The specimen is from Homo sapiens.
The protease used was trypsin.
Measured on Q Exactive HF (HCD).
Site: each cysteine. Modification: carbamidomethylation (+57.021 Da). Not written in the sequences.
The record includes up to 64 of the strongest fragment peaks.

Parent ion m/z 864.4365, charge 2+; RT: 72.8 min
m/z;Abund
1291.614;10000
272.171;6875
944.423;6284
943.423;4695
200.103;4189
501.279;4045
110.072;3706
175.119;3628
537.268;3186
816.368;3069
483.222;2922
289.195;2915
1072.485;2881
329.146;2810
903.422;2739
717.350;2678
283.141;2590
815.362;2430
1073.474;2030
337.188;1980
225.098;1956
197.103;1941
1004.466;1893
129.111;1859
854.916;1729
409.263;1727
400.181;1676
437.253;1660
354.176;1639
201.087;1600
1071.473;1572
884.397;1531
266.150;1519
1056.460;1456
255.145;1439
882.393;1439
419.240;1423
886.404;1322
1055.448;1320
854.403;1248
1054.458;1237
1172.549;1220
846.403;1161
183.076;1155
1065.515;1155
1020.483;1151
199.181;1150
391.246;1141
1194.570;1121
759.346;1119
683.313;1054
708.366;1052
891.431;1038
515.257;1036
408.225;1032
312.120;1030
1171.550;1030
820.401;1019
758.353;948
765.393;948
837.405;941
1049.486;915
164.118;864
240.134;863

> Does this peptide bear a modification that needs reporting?
No modification to report.

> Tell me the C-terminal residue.
Arginine, i.e. R.

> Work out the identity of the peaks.
175.119: y1 +R, 708.366: y6, 837.405: y7 +E, 1065.515: y9 +EV, 1194.570: y10 +E, 758.353: y13++ +SHP, 437.253: b4, 1020.483: b9, 1291.614: b12 +AEA, 419.240: b4-H2O, 537.268: b10-H2O++, 110.072: imm H

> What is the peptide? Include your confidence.
VLSHPEEVEAEAVYR (very strong, 99%)

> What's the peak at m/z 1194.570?
m/z 1194.570 represents y10, namely the last 10 residues (EEVEAEAVYR), charge 1+.

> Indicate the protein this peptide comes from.
Dihydropyrimidinase-related protein 4 (DPYSL4, O14531), residues 224 to 238.

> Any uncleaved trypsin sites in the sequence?
Zero.